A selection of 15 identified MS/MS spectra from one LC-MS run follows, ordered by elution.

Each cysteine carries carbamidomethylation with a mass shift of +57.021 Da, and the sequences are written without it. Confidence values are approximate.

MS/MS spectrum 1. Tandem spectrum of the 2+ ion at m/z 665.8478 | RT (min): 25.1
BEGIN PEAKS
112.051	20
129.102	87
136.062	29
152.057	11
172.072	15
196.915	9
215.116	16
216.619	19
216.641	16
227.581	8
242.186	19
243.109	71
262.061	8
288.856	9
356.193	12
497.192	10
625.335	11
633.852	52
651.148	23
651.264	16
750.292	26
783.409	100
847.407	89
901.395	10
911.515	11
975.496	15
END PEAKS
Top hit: NGALKPATGQAM[Oxidation]R, probability 90%
Modifications: oxidation on M12
Formula: C54H95N19O18S
Source protein: Peptidyl-dipeptidase Dcp (dcp, D8DSV3)
Peak assignments: 172.07 [b2]; 215.12 [a3]; 243.11 [b3]; 356.19 [b4]; 633.85 [precursor-CH4SO 2+]; 783.41 [y8-CH4SO]; 847.41 [y8]; 975.50 [y9]

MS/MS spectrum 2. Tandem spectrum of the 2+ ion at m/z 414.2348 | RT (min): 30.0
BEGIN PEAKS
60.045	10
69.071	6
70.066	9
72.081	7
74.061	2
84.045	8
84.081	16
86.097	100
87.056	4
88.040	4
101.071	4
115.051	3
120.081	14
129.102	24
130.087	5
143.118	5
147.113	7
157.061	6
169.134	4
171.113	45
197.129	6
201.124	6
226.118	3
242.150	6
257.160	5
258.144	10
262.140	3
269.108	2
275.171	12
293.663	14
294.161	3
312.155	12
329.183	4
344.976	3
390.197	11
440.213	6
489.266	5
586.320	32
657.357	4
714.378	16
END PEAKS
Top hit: IGAPVDQK, probability 99%
Modifications: none
Formula: C36H62N10O12
Source protein: Large ribosomal subunit protein uL30 (rpmD, D8E043)
Peak assignments: 70.07 [immonium P]; 72.08 [immonium V]; 84.05 [immonium Q-NH3]; 84.08 [immonium K-NH3]; 86.10 [immonium L/I]; 88.04 [immonium D]; 101.07 [immonium Q]; 129.10 [y1-H2O]; 130.09 [y1-NH3]; 143.12 [a2]; 147.11 [y1]; 169.13 [internal PV-CO]; 171.11 [b2]; 197.13 [internal PV]; 226.12 [internal GAP]; 242.15 [b3]; 257.16 [y2-H2O]; 258.14 [y2-NH3]; 275.17 [y2]; 293.66 [y5 2+]; 312.16 [internal PVD]; 329.18 [y6 2+]; 390.20 [y3]; 440.21 [internal PVDQ]; 489.27 [y4]; 586.32 [y5]; 657.36 [y6]; 714.38 [y7]

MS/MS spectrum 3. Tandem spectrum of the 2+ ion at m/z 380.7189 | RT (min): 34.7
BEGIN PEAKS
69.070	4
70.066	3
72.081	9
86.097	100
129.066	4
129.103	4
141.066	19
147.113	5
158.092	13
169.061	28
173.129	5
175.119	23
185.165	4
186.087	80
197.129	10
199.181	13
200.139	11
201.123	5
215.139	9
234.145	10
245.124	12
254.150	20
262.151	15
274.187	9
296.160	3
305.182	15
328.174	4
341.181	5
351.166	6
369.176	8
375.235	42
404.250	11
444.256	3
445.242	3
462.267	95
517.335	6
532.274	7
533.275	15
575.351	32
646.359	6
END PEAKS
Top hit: ANISISR, probability 99%
Modifications: none
Formula: C31H57N11O11
Source protein: Alpha-2-macroglobulin family N-region (PBR_0909, D8DVA9)
Peak assignments: 86.10 [immonium L/I]; 158.09 [a2]; 169.06 [b2-NH3]; 173.13 [internal IS-CO]; 175.12 [y1]; 186.09 [b2]; 201.12 [internal IS]; 245.12 [y2-NH3]; 262.15 [y2]; 369.18 [b4-NH3]; 375.24 [y3]; 444.26 [y4-H2O]; 445.24 [y4-NH3]; 462.27 [y4]; 575.35 [y5]

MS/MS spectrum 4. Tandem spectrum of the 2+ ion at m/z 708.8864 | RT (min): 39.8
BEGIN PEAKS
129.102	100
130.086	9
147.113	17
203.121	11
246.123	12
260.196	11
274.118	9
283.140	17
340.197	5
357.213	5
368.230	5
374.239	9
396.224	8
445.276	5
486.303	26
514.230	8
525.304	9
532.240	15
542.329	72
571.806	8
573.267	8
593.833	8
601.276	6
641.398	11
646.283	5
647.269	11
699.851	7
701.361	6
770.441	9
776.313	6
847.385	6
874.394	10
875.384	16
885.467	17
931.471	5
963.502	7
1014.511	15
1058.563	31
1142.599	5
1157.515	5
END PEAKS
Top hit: MVKPVNFDPNKK, probability 90%
Modifications: none
Formula: C64H105N17O17S
Source protein: Dipeptidyl peptidase IV (PBR_2849, D8DT96)
Peak assignments: 129.10 [y1-H2O]; 130.09 [y1-NH3]; 147.11 [y1]; 203.12 [a2]; 486.30 [y4]; 593.83 [y10 2+]; 931.47 [b8]; 1058.56 [y9]

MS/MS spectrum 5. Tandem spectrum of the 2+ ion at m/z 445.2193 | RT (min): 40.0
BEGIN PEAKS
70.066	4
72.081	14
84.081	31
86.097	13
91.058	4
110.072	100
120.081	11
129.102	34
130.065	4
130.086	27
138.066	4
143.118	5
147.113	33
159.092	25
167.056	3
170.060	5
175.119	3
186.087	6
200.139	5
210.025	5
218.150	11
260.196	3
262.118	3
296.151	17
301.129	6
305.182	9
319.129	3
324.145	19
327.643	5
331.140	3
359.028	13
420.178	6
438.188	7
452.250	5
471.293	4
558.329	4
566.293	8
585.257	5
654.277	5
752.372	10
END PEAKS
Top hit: HWNFSAK, probability 99%
Modifications: none
Formula: C42H56N12O10
Source protein: Outer membrane protein transport protein (Ompp1/fadl/todx) (PBR_2302, D8DU37)
Peak assignments: 84.08 [immonium K-NH3]; 110.07 [immonium H]; 120.08 [immonium F]; 129.10 [y1-H2O]; 130.09 [y1-NH3]; 147.11 [y1]; 159.09 [immonium W]; 200.14 [y2-H2O]; 218.15 [y2]; 262.12 [internal NF]; 296.15 [a2]; 301.13 [internal WN]; 305.18 [y3]; 324.15 [b2]; 327.64 [b5-H2O 2+]; 420.18 [b3-H2O]; 438.19 [b3]; 452.25 [y4]; 566.29 [y5]; 585.26 [b4]; 654.28 [b5-H2O]; 752.37 [y6]

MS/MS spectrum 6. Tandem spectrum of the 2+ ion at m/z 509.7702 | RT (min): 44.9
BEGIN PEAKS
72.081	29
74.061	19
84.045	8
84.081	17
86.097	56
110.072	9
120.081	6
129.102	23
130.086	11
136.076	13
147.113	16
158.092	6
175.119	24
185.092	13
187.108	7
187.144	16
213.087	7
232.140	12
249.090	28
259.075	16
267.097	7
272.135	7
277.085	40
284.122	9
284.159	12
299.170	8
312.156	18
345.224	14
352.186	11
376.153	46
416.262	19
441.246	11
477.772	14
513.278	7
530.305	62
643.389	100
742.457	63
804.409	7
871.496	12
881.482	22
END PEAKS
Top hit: M[Oxidation]EVINAIGR, probability 99%
Modifications: oxidation on M1
Formula: C42H75N13O14S
Source protein: Small ribosomal subunit protein uS9 (rpsI, D8DTE5)
Peak assignments: 72.08 [immonium V]; 84.05 [immonium E-H2O]; 86.10 [immonium L/I]; 158.09 [y1-NH3]; 175.12 [y1]; 213.09 [b2-CH4SO]; 232.14 [y2]; 249.09 [a2]; 259.08 [b2-H2O]; 277.09 [b2]; 299.17 [internal INA]; 312.16 [b3-CH4SO]; 345.22 [y3]; 376.15 [b3]; 416.26 [y4]; 477.77 [precursor-CH4SO 2+]; 513.28 [y5-NH3]; 530.31 [y5]; 643.39 [y6]; 742.46 [y7]; 871.50 [y8]

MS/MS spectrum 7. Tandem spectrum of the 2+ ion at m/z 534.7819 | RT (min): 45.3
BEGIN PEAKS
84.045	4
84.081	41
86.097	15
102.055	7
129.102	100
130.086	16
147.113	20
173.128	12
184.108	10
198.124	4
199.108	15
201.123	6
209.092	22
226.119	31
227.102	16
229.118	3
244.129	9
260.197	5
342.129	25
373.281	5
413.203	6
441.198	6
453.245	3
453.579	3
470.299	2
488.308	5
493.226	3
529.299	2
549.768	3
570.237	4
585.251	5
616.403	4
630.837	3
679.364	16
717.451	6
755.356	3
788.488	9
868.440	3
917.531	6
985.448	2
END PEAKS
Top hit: SILTESQYK, probability 90%
Modifications: none
Formula: C47H77N11O17
Source protein: Spy-like protein (PBR_2741, D8DZ28)
Peak assignments: 84.05 [immonium E-H2O]; 84.08 [immonium K-NH3]; 86.10 [immonium L/I]; 102.06 [immonium E]; 129.10 [y1-H2O]; 130.09 [y1-NH3]; 147.11 [y1]; 173.13 [a2]; 201.12 [b2]; 755.36 [y6]; 868.44 [y7]
Probable co-eluting peptide: DKPEDVEATKDLIK [z=3] - 244.13 [b2]; 260.20 [y2]; 373.28 [y3]; 488.31 [y4]; 585.25 [b5]; 616.40 [y5]; 717.45 [y6]; 788.49 [y7]; 917.53 [y8]; 985.45 [b9]

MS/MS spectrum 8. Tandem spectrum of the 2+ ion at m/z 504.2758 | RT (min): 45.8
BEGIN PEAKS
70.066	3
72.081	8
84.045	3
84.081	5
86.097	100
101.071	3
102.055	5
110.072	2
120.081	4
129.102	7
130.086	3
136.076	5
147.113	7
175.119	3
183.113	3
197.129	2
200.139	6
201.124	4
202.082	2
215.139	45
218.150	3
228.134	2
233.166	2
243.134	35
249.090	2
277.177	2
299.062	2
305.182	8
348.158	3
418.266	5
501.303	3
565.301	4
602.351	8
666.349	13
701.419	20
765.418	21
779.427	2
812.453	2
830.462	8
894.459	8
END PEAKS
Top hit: IEVTM[Oxidation]LSAK, probability 99%
Modifications: oxidation on M5
Formula: C43H78N10O15S
Source protein: Peptidase, M16 family (PBR_0432, D8DUF2)
Peak assignments: 72.08 [immonium V]; 84.05 [immonium E-H2O]; 84.08 [immonium K-NH3]; 86.10 [immonium L/I]; 102.06 [immonium E]; 129.10 [y1-H2O]; 130.09 [y1-NH3]; 147.11 [y1]; 200.14 [y2-H2O]; 201.12 [y2-NH3]; 215.14 [a2]; 218.15 [y2]; 243.13 [b2]; 249.09 [internal TM[Oxidation]]; 305.18 [y3]; 348.16 [internal VTM[Oxidation]]; 418.27 [y4]; 501.30 [y5-CH4SO]; 565.30 [y5]; 602.35 [y6-CH4SO]; 666.35 [y6]; 701.42 [y7-CH4SO]; 765.42 [y7]; 830.46 [y8-CH4SO]; 894.46 [y8]

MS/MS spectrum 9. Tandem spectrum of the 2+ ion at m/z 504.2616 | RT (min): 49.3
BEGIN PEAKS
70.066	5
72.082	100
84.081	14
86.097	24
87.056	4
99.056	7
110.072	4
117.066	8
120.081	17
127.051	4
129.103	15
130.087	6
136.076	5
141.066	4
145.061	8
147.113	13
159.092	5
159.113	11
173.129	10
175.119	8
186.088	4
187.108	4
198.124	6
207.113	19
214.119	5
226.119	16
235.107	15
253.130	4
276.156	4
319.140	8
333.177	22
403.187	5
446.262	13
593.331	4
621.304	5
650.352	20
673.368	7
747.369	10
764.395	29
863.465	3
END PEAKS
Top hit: GSVNGFLGEK, probability 99%
Modifications: none
Formula: C44H70N12O15
Source protein: Putative xylanase (PBR_1233, D8E072)
Peak assignments: 72.08 [immonium V]; 84.08 [immonium K-NH3]; 86.10 [immonium L/I]; 87.06 [immonium N]; 117.07 [a2]; 120.08 [immonium F]; 127.05 [b2-H2O]; 129.10 [y1-H2O]; 130.09 [y1-NH3]; 145.06 [b2]; 147.11 [y1]; 159.11 [internal SV-CO]; 187.11 [internal SV]; 214.12 [internal VN]; 226.12 [b3-H2O]; 276.16 [y2]; 319.14 [internal NGF]; 333.18 [y3]; 446.26 [y4]; 593.33 [y5]; 650.35 [y6]; 747.37 [y7-NH3]; 764.40 [y7]; 863.47 [y8]

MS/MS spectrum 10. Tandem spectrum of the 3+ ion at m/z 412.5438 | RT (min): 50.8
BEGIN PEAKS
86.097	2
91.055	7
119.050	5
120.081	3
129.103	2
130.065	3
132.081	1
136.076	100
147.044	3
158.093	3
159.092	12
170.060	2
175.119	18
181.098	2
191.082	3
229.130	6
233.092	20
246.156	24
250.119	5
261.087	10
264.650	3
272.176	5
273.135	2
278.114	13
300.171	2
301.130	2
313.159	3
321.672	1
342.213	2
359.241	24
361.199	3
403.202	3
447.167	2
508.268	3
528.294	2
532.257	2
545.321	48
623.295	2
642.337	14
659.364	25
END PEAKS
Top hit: KLQNEDFWR, probability 90%
Modifications: none
Formula: C56H82N16O16
Source protein: Putative lipoprotein (PBR_0861, D8E0N4)
Peak assignments: 86.10 [immonium L/I]; 120.08 [immonium F]; 158.09 [y1-NH3]; 159.09 [immonium W]; 175.12 [y1]; 361.20 [y2]; 508.27 [y3]; 623.30 [y4]

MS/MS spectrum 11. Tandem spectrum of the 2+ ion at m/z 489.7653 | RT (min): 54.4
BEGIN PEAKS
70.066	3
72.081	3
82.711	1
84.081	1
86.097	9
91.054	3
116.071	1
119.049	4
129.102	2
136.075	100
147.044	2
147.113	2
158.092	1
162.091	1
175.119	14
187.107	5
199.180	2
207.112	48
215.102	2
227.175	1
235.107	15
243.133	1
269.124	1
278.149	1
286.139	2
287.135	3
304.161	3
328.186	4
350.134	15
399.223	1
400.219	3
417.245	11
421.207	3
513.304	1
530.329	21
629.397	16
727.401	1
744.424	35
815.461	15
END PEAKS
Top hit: YADVLLER, probability 99%
Modifications: none
Formula: C44H71N11O14
Source protein: SusD/RagB family protein (PBR_2401, D8DUK8)
Peak assignments: 72.08 [immonium V]; 86.10 [immonium L/I]; 136.08 [immonium Y]; 158.09 [y1-NH3]; 175.12 [y1]; 187.11 [internal DV-CO]; 199.18 [internal LL-CO]; 207.11 [a2]; 215.10 [internal DV]; 227.18 [internal LL]; 235.11 [b2]; 243.13 [internal LE]; 286.14 [internal ADV]; 287.14 [y2-NH3]; 304.16 [y2]; 328.19 [internal DVL]; 350.13 [b3]; 399.22 [internal ADVL]; 400.22 [y3-NH3]; 417.25 [y3]; 513.30 [y4-NH3]; 530.33 [y4]; 629.40 [y5]; 727.40 [y6-NH3]; 744.42 [y6]; 815.46 [y7]

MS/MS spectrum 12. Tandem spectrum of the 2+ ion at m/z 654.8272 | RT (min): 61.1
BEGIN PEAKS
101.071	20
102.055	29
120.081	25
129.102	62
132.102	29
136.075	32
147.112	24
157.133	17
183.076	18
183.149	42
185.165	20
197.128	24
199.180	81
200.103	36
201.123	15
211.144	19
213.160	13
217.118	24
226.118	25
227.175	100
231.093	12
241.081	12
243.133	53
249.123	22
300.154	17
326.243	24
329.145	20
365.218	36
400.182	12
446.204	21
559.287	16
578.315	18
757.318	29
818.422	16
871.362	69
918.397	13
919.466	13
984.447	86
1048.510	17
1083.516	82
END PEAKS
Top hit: KMPQGYITEEL, probability 90%
Modifications: none
Formula: C58H93N13O19S
Source protein: Diaminopimelate decarboxylase (lysA, D8DY91)
Peak assignments: 101.07 [immonium Q]; 102.06 [immonium E]; 132.10 [y1]; 136.08 [immonium Y]; 243.13 [y2-H2O]; 818.42 [b7]; 919.47 [b8]; 1048.51 [b9]

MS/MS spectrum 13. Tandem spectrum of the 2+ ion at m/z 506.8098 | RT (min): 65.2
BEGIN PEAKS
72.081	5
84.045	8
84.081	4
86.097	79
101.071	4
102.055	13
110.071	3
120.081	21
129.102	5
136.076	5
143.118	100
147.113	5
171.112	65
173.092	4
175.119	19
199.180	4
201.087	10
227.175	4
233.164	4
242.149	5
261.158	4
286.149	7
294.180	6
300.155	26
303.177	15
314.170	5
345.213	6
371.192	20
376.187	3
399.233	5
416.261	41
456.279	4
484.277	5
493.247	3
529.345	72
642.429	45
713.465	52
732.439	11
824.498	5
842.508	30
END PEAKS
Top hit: GLEAIILQR, probability 99%
Modifications: none
Formula: C45H81N13O13
Source protein: Uncharacterized protein (PBR_2193, D8DWW5)
Peak assignments: 84.05 [immonium E-H2O]; 86.10 [immonium L/I]; 101.07 [immonium Q]; 102.06 [immonium E]; 143.12 [a2]; 171.11 [b2]; 173.09 [internal EA-CO]; 175.12 [y1]; 199.18 [internal II-CO]; 201.09 [internal EA]; 227.18 [internal II]; 242.15 [internal LQ]; 286.15 [y2-NH3]; 300.16 [b3]; 303.18 [y2]; 314.17 [internal LEA]; 371.19 [b4]; 399.23 [y3-NH3]; 416.26 [y3]; 456.28 [a5]; 484.28 [b5]; 529.35 [y4]; 642.43 [y5]; 713.47 [y6]; 824.50 [y7-H2O]; 842.51 [y7]

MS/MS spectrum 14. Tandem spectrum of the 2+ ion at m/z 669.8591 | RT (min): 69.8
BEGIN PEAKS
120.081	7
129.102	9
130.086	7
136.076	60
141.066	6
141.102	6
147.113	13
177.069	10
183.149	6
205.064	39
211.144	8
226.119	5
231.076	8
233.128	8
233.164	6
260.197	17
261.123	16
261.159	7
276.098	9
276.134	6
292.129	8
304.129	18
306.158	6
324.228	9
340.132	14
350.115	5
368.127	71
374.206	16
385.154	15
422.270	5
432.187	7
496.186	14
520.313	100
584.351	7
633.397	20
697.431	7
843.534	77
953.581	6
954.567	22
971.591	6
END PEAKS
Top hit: M[Oxidation]GYQPILPYLK, probability 99%
Modifications: oxidation on M1
Formula: C64H99N13O16S
Source protein: Endopeptidase PepO (pepO, D8DUH8)
Peak assignments: 129.10 [y1-H2O]; 130.09 [y1-NH3]; 136.08 [immonium Y]; 141.07 [b2-CH4SO]; 147.11 [y1]; 177.07 [a2]; 183.15 [internal PI-CO]; 205.06 [b2]; 211.14 [internal PI]; 226.12 [internal QP]; 233.13 [internal PY-CO]; 260.20 [y2]; 261.12 [internal PY]; 292.13 [internal YQ]; 304.13 [b3-CH4SO]; 324.23 [internal PIL]; 340.13 [a3]; 350.12 [b3-H2O]; 368.13 [b3]; 374.21 [internal LPY]; 422.27 [y7 2+]; 432.19 [b4-CH4SO]; 496.19 [b4]; 520.31 [y4]; 633.40 [y5]; 697.43 [internal PILPYL]; 843.53 [y7]; 954.57 [y8-NH3]; 971.59 [y8]

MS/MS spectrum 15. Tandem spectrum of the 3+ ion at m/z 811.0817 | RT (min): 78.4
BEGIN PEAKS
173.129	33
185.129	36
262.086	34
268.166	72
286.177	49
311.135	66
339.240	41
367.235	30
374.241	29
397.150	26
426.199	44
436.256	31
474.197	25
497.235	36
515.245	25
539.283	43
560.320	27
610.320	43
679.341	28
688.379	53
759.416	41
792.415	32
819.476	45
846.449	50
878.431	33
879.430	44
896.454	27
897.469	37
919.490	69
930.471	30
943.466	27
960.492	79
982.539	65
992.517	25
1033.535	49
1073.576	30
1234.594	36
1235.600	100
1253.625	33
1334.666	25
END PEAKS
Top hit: TCIDKIQALDEALNSAGAWVQK, probability 90%
Modifications: only the fixed ones
Formula: C105H171N29O35S
Source protein: Putative lipoprotein (PBR_0668, D8DZR1)
Peak assignments: 262.09 [b2]; 374.24 [y3]; 560.32 [y4]; 688.38 [y6]; 759.42 [y7]; 846.45 [y8]; 930.47 [b8]; 943.47 [y9-NH3]; 960.49 [y9]; 1073.58 [y10]

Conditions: The sample under study is from Segatella baroniae B14. The sample: strain: B14; material: cells; medium: M2-B. The protease here was trypsin. Instrument used: Q Exactive HF. Fragmentation used: HCD.